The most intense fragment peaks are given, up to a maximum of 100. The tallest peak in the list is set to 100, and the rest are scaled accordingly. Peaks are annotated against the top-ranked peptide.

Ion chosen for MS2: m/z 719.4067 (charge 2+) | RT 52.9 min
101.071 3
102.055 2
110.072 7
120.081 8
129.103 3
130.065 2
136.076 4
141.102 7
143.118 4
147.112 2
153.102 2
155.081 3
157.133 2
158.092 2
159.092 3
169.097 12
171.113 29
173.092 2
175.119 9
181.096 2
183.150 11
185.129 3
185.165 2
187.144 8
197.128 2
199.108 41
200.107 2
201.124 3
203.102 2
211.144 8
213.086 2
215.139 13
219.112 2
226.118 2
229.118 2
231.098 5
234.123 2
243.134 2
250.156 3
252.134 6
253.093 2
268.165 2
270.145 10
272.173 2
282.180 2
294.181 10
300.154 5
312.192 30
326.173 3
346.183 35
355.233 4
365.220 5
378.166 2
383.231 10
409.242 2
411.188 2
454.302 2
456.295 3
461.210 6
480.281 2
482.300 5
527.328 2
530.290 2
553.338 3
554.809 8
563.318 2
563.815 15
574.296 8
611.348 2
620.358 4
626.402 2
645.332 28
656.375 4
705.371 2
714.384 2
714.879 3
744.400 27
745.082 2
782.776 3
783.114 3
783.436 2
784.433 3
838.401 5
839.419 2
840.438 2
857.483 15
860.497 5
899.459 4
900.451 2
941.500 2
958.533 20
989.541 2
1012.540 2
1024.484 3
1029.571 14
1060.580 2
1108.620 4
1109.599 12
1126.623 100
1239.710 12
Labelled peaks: int. PA-CO = 141.102, int. AT-H2O = 155.081, int. AL-CO = 157.133, y1-NH3+ = 158.092, int. PA = 169.097, a2+ = 171.113, int. AT = 173.092, y1+ = 175.119, b2-H2O+ = 181.096, int. PL-CO = 183.150, int. AL = 185.129, int. TL-CO = 187.144, int. TL-H2O = 197.128, b2+ = 199.108, int. LD-CO = 201.124, int. PL = 211.144, int. TL = 215.139, int. LD = 229.118, int. PAT-H2O = 252.134, int. PAT = 270.145, int. LPA = 282.180, b3-H2O+ = 294.181, int. ALD = 300.154, b3+ = 312.192, y3+ = 346.183, int. LPAT = 383.231, b4+ = 409.242, y4+ = 461.210, b5+ = 480.281, int. PATLV = 482.300, int. PATLVA = 553.338, y11-H2O++ = 554.809, b6-H2O+ = 563.318, y11++ = 563.815, y5+ = 574.296, y12-H2O++ = 611.348, y12++ = 620.358, y6+ = 645.332, y7+ = 744.400, y8+ = 857.483, y9-NH3+ = 941.500, y9+ = 958.533, y10-NH3+ = 1012.540, y10+ = 1029.571, y11-H2O+ = 1108.620, y11-NH3+ = 1109.599, y11+ = 1126.623, y12+ = 1239.710
Call: TPLPATLVALDGNR
Probability: 0.99
Modified residues: none | Mass error: +0.1 ppm | Matched intensity: 79% | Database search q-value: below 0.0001 | Protein: DNA topoisomerase 1 (topA, Q0RBI4) | Protein positions: 280-293 | Measured neutral mass: 1436.799 Da | Order not shown by the fragments: T1-P2, G12-N13
Likely co-fragmented peptide: TEFAESFVAPAIR (2+, m/z 719.37): b2+ = 231.098, b3+ = 378.166, y4+ = 456.295, y5+ = 527.328, y6+ = 626.402, y8+ = 860.497, y9+ = 989.541, y10+ = 1060.580

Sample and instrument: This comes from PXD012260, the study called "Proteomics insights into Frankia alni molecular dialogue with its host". This sample is of Frankia alni ACN14a origin. Sample conditions: strain: ACN14a. Enzyme: trypsin. The peptides were measured on Q Exactive.